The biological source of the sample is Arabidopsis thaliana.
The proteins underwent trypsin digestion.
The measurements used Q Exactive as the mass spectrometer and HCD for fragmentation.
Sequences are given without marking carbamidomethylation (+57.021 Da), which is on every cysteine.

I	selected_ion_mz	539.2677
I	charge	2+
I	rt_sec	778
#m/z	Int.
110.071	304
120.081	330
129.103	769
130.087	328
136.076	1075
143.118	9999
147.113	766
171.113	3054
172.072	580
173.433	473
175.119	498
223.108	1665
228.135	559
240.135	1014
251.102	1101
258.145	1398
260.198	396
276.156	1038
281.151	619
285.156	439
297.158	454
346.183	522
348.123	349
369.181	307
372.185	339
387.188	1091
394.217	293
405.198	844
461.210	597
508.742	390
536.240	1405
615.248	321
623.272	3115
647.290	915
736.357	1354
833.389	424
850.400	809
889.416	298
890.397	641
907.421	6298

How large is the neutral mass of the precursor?
With 1.00728 as the proton mass, (m/z − 1.00728) × 2 = 1076.521 Da.

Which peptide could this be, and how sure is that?
AVGNLSMEEK
Reliability: confident, 99%

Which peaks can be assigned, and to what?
[(143.118, "a2"), (907.421, "y8"), (623.272, "y5"), (171.113, "b2"), (536.240, "y4"), (258.145, "y2-18"), (736.357, "y6"), (387.188, "y3-18"), (276.156, "y2"), (405.198, "y3"), (850.400, "y7"), (129.103, "y1-18"), (147.113, "y1"), (890.397, "y8-17"), (461.210, "internal-LSME"), (172.072, "internal-GN"), (228.135, "b3"), (285.156, "internal-GNL"), (348.123, "internal-SME"), (130.087, "y1-17"), (889.416, "y8-18")]

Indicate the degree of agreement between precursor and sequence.
Theory gives m/z 539.2659; the error is then +3.4 ppm.

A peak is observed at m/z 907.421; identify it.
That peak, m/z 907.421, is y8: the last 8 residues (GNLSMEEK), charge 1+.